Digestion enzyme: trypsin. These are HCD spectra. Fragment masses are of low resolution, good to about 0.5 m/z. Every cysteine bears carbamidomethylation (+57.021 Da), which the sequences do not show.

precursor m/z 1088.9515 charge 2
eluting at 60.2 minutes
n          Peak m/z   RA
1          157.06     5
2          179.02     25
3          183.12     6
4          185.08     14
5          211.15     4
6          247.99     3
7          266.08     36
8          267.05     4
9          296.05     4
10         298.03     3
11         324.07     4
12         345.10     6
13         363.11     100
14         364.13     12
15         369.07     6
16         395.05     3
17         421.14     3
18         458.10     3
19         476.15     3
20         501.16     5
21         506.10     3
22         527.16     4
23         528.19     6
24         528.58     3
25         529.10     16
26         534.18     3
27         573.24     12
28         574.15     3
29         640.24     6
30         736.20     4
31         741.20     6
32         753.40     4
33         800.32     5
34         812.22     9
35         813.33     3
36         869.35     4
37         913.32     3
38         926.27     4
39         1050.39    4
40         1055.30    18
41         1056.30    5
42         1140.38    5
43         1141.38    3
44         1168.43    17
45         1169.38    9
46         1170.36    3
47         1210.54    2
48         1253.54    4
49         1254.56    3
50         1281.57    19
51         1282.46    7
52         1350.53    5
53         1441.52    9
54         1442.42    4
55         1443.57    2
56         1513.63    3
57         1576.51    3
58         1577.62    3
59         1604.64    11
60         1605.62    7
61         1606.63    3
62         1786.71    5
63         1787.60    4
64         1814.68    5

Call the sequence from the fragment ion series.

Neutral mass 2175.888 Da (precursor m/z 1088.9515, 2+).

y series from the C-terminal end, starting value H2O + H+ (19.018):
y1 179.02: +160.00 = C(+57.02)
y2 266.08: +87.06 = S
y3 363.11: +97.03 = P
y4 476.15: +113.04 = L/I
y5 573.24: +97.09 = P
y6 736.20: +162.96 = Y
Final y -> MH+: 1440.70 = an open gap

Starting from a proton (1.007), the b series reads from the N-terminus:
b? 369.07: +368.06 = an open gap
b? 529.10: +160.03 = C(+57.02)
b? 741.20: +212.10 = a gap (could be D + P, or L/I + V, in either order)
b? 812.22: +71.02 = A
b? 869.35: +57.13 = G
b? 926.27: +56.92 = G
b? 1055.30: +129.03 = E
b? 1168.43: +113.13 = L/I
b? 1281.57: +113.14 = L/I
b? 1441.52: +159.95 = C(+57.02)
b? 1604.64: +163.12 = Y
b? 1814.68: +210.04 = a gap (could be L/I + P, in either order)
Step from the last b ion to MH+ less water: 344.21 = an open gap

That gives [368.06]C[212.10]AGGELLCYPLPSC; these steps do not settle the rest. Each L may be isoleucine.

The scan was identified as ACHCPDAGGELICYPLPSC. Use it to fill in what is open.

Gap 368.06 -> AC[Carbamidomethyl]H (368.127)
Gap 212.10 -> PD (212.080)
Peptide mass: 2175.885 Da (calculated).

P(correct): 99%
Marked peaks:
363.11,y3
266.08,y2
179.02,y1
1281.57,b12
1055.30,b10
1168.43,b11
529.10,b4
573.24,y5
364.13,y3 isotope
1604.64,b14
1169.38,b11 isotope
1441.52,b13
812.22,b7
1282.46,b12 isotope
1605.62,b14 isotope
345.10,y3-H2O
741.20,b6
528.19,b10++
369.07,b3
1814.68,b16
1140.38,a11
501.16,a4
1786.71,a16
1056.30,b10 isotope
926.27,b9
1253.54,a12
869.35,b8
736.20,y6
1442.42,b13 isotope
1576.51,a14
476.15,y4
247.99,y2-H2O
813.33,b7 isotope
458.10,y4-H2O
574.15,y5 isotope